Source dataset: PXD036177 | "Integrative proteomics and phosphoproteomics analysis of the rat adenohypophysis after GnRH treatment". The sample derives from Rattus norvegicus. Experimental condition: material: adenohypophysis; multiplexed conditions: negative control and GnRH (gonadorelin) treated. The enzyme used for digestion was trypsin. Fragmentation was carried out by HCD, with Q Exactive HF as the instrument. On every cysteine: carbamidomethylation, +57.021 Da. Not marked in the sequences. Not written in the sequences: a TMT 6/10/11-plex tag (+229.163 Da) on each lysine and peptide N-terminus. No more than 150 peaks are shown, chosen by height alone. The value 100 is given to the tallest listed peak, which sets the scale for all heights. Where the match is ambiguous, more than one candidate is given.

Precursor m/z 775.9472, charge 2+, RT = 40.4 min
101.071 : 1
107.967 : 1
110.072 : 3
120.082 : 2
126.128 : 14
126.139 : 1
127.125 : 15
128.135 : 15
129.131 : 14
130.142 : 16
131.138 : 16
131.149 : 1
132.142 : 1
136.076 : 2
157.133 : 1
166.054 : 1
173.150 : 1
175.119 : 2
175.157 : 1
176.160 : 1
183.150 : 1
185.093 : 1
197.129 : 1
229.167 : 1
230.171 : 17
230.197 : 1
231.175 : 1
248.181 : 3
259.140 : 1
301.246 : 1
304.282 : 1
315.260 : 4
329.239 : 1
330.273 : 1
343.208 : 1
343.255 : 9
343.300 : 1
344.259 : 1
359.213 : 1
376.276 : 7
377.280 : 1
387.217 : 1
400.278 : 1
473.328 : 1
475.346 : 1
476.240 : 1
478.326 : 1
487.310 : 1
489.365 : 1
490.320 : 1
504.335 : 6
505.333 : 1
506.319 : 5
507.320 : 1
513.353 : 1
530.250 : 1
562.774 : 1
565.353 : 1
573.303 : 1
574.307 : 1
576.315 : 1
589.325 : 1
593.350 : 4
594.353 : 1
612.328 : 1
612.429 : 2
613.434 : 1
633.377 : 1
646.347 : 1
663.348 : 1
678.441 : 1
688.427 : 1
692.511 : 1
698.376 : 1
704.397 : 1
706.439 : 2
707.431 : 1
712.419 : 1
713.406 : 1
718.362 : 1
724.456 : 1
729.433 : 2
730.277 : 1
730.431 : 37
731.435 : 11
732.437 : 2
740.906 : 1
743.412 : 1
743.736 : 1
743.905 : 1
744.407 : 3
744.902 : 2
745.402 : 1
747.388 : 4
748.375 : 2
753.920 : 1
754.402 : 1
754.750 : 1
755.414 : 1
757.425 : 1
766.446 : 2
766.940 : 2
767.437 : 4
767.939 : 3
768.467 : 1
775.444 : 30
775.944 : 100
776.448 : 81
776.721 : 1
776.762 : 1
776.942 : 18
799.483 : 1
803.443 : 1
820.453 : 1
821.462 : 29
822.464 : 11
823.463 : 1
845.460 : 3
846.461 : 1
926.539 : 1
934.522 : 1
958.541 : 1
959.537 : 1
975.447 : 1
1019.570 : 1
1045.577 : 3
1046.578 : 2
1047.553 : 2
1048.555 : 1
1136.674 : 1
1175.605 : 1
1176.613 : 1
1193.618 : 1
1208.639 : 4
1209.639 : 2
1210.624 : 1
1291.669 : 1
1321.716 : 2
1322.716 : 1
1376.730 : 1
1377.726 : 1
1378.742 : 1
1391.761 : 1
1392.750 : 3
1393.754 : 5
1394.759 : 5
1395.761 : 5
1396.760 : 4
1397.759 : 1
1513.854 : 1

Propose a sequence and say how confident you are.
LYSLDPEQK [99%]

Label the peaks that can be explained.
m/z 101.07: immonium Q
m/z 126.13: reporter ion
m/z 127.13: reporter ion
m/z 128.14: reporter ion
m/z 129.13: reporter ion
m/z 130.14: reporter ion
m/z 131.14: reporter ion
m/z 131.15: reporter ion
m/z 132.14: reporter ion M+1
m/z 136.08: immonium Y
m/z 230.17: tag ion
m/z 231.18: tag ion M+1
m/z 315.26: a1
m/z 343.26: b1
m/z 344.26: b1 M+1
m/z 376.28: y1
m/z 377.28: y1 M+1
m/z 478.33: a2
m/z 487.31: y2-NH3
m/z 504.34: y2
m/z 506.32: b2
m/z 507.32: b2 M+1
m/z 565.35: a3
m/z 593.35: b3
m/z 594.35: b3 M+1
m/z 633.38: y3
m/z 678.44: a4
m/z 688.43: b4-H2O
m/z 706.44: b4
m/z 712.42: y4-H2O
m/z 713.41: y4-NH3
m/z 730.43: y4
m/z 731.44: y4 M+1
m/z 732.44: y4 M+2
m/z 766.94: prec-H2O^2
m/z 767.44: prec-NH3^2
m/z 767.94: prec-NH3^2 M+1
m/z 775.94: prec^2
m/z 776.45: prec^2 M+1
m/z 776.94: prec^2 M+2
m/z 821.46: b5
m/z 822.46: b5 M+1
m/z 823.46: b5 M+2
m/z 845.46: y5
m/z 846.46: y5 M+1
m/z 958.54: y6
m/z 959.54: y6 M+1
m/z 1019.57: a7
m/z 1045.58: y7
m/z 1046.58: y7 M+1
m/z 1047.55: b7
m/z 1048.56: b7 M+1
m/z 1208.64: y8
m/z 1209.64: y8 M+1